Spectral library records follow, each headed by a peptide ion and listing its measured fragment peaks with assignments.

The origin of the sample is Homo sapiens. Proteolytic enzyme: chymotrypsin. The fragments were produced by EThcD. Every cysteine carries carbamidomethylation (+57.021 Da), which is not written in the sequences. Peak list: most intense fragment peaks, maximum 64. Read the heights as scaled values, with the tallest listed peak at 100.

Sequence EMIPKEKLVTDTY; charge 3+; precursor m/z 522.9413
178.3128[22]
182.0815[7] "y1"
251.1257[6]
279.1707[7]
284.1974[96]
296.1692[4]
321.2039[6]
341.2191[89]
341.2633[4]
352.1873[100]
357.2138[24]
476.2872[4]
488.2542[5] "c4"
493.2526[5]
504.2828[32]
506.1080[4]
516.9387[11] "p-H2O(3+)"
543.3237[5] "c9(2+)"
572.3362[4]
593.3439[4]
593.8477[22] "c10(2+)"
616.3495[38] "c5"
651.3609[23] "c11(2+)"
670.8725[5]
684.3665[7] "b12-H2O(2+)"
684.8687[7] "b12-H2O(2+) 13C"
690.6860[9]
696.3594[6]
701.3777[5]
701.8853[45] "c12(2+)"
711.8799[4]
745.3921[47] "c6"
754.4023[8]
797.9156[4]
804.4248[4]
823.4332[40] "z7"
839.4519[8] "y7"
873.4871[7] "c7"
883.9386[4]
925.9916[4]
952.4751[40] "z8"
968.4919[10] "y8"
986.5705[7] "c8"
1014.5177[4]
1027.5170[5]
1029.5066[4]
1035.5289[5]
1036.0277[28]
1042.6332[4]
1044.5300[15]
1044.5970[4]
1045.0583[5]
1046.5297[9]
1080.5702[10] "z9"
1085.6385[11] "c9"
1186.6875[17] "c10"
1193.6393[5] "y10"
1290.7086[10] "z11"
1301.7133[7] "c11"
1302.7195[10] "c11 13C"
1402.7642[4] "c12"
1403.7677[12]
1422.7571[4] "z12+H"
1508.8043[4]
Confidence in the match: 0.99

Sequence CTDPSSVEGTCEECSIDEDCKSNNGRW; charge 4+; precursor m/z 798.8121
178.3110[9]
178.3177[8]
418.2210[17] "y3"
472.2317[32]
516.2455[7] "z4"
538.2677[25]
561.2438[8]
578.2255[11] "c5"
625.2625[18] "z10(2+)"
683.2787[8]
717.3209[12] "z6"
764.3267[9] "c7"
790.8453[8] "y13(2+)"
794.3118[11] "p-H2O(4+)"
794.5612[19] "p-NH3(4+)"
794.8114[16] "p-NH3(4+) 13C"
817.8489[29]
849.3546[8]
870.8586[8] "y14(2+)"
893.3687[7] "c8"
1000.7420[21]
1015.4056[39]
1020.0769[26]
1026.9072[14]
1029.4095[100]
1035.0836[21]
1045.0782[45]
1158.9521[17] "y19(2+)"
1197.0328[10]
1207.5610[13]
1215.4631[9] "z20(2+)"
1238.9661[16] "c21(2+)"
1264.9980[7] "z21(2+)"
1282.4844[8] "c22(2+)"
1308.5139[14] "z22(2+)"
1316.5223[13] "y22(2+)"
1339.5045[60] "c23(2+)"
1374.5200[15]
1396.5265[35] "c24(2+)"
1425.0358[10] "c25(2+)"
1447.6783[14]
1458.0699[26] "z25(2+)"
1469.5587[18] "c13"
1499.1130[10]
1508.5999[10] "z26(2+)"
1514.6001[13]
1515.0990[27]
1522.6063[11]
1530.1130[16]
1535.6063[13]
1538.6083[14]
1543.6133[14]
1544.1123[54]
1551.7205[16]
1552.1223[19]
1559.1013[7]
1567.1099[11]
1567.6129[36]
1944.7256[12] "c17"
Confidence in the match: 0.99

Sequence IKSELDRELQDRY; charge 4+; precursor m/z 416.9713
166.0867[12]
178.3127[29]
189.1239[48]
205.0976[14]
229.1012[5]
247.1120[5]
259.2133[6] "c2"
283.1484[4]
298.1769[15]
322.1647[9] "z2"
328.1699[100]
343.1987[7]
346.2458[17] "c3"
399.2068[4]
399.2247[12]
408.6991[5]
430.2550[12] "c7(2+)"
437.1919[5] "z3"
474.3051[4]
475.2884[15] "c4"
490.2755[7]
494.2292[11]
494.7763[20] "c8(2+)"
500.9439[11] "c12(3+)"
514.2991[5]
517.7883[10]
524.2980[7]
534.2678[4]
535.9554[12]
565.2508[4] "z4"
567.3228[11]
568.3126[4]
574.7711[8]
585.3365[7]
588.3730[9] "c5"
596.2990[9] "z9(2+)"
602.3495[4]
608.2722[5]
615.3471[18] "c10(2+)"
616.3481[19]
617.8307[6]
624.3569[12]
625.8423[6]
626.3441[10]
630.3106[14]
641.4486[5]
660.8201[24] "z10(2+)"
665.2951[4]
667.3782[18]
672.8607[13] "c11(2+)"
678.3337[11] "z5"
684.4104[6]
703.3998[8] "c6"
704.3363[12] "z11(2+)"
751.4130[4]
755.4908[12]
774.3897[4]
775.3857[6]
803.9238[18]
988.5425[4] "c8"
1192.6005[4] "z9+H"
1232.6896[5]
1321.6387[7] "z10+H"
1607.8352[4]
Confidence in the match: 0.99